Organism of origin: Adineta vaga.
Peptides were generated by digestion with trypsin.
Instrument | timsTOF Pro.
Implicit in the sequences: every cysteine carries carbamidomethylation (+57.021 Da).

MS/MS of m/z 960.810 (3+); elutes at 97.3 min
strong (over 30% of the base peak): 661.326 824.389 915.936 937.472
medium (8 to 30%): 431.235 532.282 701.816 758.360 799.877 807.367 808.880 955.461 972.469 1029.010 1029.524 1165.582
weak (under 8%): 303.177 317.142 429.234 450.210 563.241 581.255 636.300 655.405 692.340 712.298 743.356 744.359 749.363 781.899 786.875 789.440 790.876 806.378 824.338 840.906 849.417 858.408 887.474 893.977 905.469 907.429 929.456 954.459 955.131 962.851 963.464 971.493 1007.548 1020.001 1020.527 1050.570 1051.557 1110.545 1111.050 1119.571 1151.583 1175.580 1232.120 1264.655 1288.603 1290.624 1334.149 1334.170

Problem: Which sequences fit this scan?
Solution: SQTTYMPHDILDLTVDLIYETQQR
Estimated probability: 99%
Next best: none

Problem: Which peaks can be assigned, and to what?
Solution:
303.177: y2
431.235: y3
532.282: y4
661.326: y5
824.389: y6
937.472: y7
1050.570: y8
1165.582: y9
1264.655: y10
1232.120: y20 2+
317.142: b3
581.255: b5
712.298: b6
701.816: b12 2+
758.360: b13 2+
808.880: b14 2+
858.408: b15 2+
915.936: b16 2+
972.469: b17 2+
1029.010: b18 2+
1110.545: b19 2+
806.378: y6-H2O
807.367: y6-NH3
563.241: b5-H2O
749.363: b13-H2O 2+
799.877: b14-H2O 2+
849.417: b15-H2O 2+
907.429: b16-NH3 2+
963.464: b17-H2O 2+
1020.001: b18-H2O 2+
955.131: prec-NH3 3+
429.234: int(DLTV)
955.461: prec-NH3 3+ M+1
1111.050: b19 2+ M+1